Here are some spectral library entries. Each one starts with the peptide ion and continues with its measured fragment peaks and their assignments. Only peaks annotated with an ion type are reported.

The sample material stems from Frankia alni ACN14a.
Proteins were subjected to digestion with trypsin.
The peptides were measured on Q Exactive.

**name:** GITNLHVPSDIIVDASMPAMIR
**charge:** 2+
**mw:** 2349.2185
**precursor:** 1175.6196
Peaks
  175.119/45 [y1+]
  209.140/29 [int(HV-CO)]
  216.098/16 [int(TN)]
  237.135/40 [int(HV)]
  251.150/15 [int(LH)]
  288.203/105 [y2+]
  350.218/16 [int(LHV)]
  365.192/13 [int(NLH)]
  368.193/15 [b4-H2O+]
  386.203/25 [b4+]
  464.258/13 [int(NLHV)]
  466.240/19 [int(TNLH)]
  471.295/19 [a5+]
  482.262/22 [b5-NH3+]
  499.288/40 [b5+]
  587.334/45 [y5+]
  608.352/111 [a6+]
  618.337/24 [b6-H2O+]
  619.323/26 [b6-NH3+]
  636.347/265 [b6+]
  707.420/135 [a7+]
  717.402/31 [b7-H2O+]
  735.415/415 [b7+]
  805.408/16 [y7+]
  876.443/177 [y8+]
  926.481/21 [y17++]
  991.470/37 [y9+]
  1034.527/13 [b10+]
  1090.541/35 [y10+]
  1203.630/33 [y11+]
  1316.705/85 [y12+]
  1431.729/20 [y13+]
  1474.789/12 [b14+]
  1518.764/27 [y14+]
  1597.811/25 [y15-H2O+]
  1615.820/999 [y15+]
  1714.887/140 [y16+]
  1851.958/69 [y17+]
Match confidence: 0.99

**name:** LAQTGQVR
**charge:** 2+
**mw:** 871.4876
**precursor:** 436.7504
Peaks
  74.061/31 [Imm-T]
  84.045/141 [Imm-Q-NH3]
  86.097/999 [Imm-L/I]
  101.071/424 [Imm-Q]
  112.087/33 [Imm-R-NH3]
  157.134/659 [a2+]
  158.092/35 [y1-NH3+]
  175.119/317 [y1+]
  185.129/383 [b2+]
  186.088/37 [int(GQ)]
  200.103/96 [int(AQ)]
  202.119/13 [int(QT-CO)]
  212.102/40 [int(QT-H2O)]
  221.624/32 [y4-NH3++]
  230.113/38 [int(QT)]
  230.140/30 [y4++]
  257.160/16 [y2-NH3+]
  274.187/134 [y2+]
  287.135/52 [int(QTG)]
  313.186/53 [b3+]
  335.685/508 [y6-H2O++]
  344.690/37 [y6++]
  371.205/68 [y7-H2O++]
  402.246/14 [y3+]
  442.244/71 [y4-NH3+]
  459.267/372 [y4+]
  542.302/11 [y5-H2O+]
  560.315/632 [y5+]
  670.367/51 [y6-H2O+]
  671.346/89 [y6-NH3+]
  688.374/286 [y6+]
  759.407/97 [y7+]
Match confidence: 0.99